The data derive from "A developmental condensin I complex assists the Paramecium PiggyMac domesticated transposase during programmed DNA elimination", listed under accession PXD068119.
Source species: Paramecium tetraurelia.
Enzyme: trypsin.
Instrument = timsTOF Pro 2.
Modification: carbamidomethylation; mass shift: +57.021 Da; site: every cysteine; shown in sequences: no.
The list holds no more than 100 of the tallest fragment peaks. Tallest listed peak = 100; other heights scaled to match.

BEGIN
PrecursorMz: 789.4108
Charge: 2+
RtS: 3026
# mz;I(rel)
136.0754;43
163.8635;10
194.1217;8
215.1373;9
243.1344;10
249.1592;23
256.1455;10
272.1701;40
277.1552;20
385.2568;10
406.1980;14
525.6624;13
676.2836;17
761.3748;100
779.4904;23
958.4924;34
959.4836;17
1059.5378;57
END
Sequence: YLELTSQQETIPR 0.99
Modified residues: none
Chemical formula: C69H112N18O24
Calculated monoisotopic mass: 1576.8097 Da
Bonds covered: 6 of 12
From protein: Intraflagellar transport protein 80 homolog (GSPATT00018269001, A0DLY4)
Protein positions: 709-721
Organism: Paramecium tetraurelia
Neutral mass: 1576.807 Da
Order not shown by the fragments: Y1-L2, S6-T10, P12-R13
Fragment assignments: 136.0754 = imm Y, 215.1373 = LT internal, 243.1344 = LE internal, 249.1592 = a2, 272.1701 = y2, 277.1552 = b2, 385.2568 = y3, 406.1980 = b3, 958.4924 = y8, 1059.5378 = y9